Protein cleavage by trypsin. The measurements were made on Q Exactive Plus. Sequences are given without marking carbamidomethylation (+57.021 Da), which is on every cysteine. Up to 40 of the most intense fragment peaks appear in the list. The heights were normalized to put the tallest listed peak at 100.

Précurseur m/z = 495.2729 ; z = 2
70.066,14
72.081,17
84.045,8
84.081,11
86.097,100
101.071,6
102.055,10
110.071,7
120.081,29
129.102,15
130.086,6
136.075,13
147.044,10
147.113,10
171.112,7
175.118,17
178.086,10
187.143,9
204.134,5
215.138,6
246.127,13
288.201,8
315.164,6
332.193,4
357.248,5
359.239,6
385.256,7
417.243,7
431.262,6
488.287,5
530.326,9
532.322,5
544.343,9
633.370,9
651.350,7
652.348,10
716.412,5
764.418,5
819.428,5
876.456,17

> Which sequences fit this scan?
LGGETFPLR, 99%

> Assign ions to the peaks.
70.066 -> P immonium, 84.045 -> E-H2O immonium, 86.097 -> L/I immonium, 102.055 -> E immonium, 120.081 -> F immonium, 171.112 -> b2+, 175.118 -> y1+, 288.201 -> y2+, 385.256 -> y3+, 532.322 -> y4+, 633.370 -> y5+, 819.428 -> y7+, 876.456 -> y8+

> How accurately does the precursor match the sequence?
m/z (calc) = 495.2744; error = -3.0 ppm.

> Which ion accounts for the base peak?
You are looking at L/I immonium at m/z 86.097, which corresponds to the immonium ion of leucine or isoleucine.

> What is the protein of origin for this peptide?
TRPM8 channel-associated factor 1 (Tcaf1, Q8BNE1), residues 701 to 709.

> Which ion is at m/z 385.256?
m/z 385.256 is assigned as y3+, that is, the last 3 residues (PLR), charge 1+.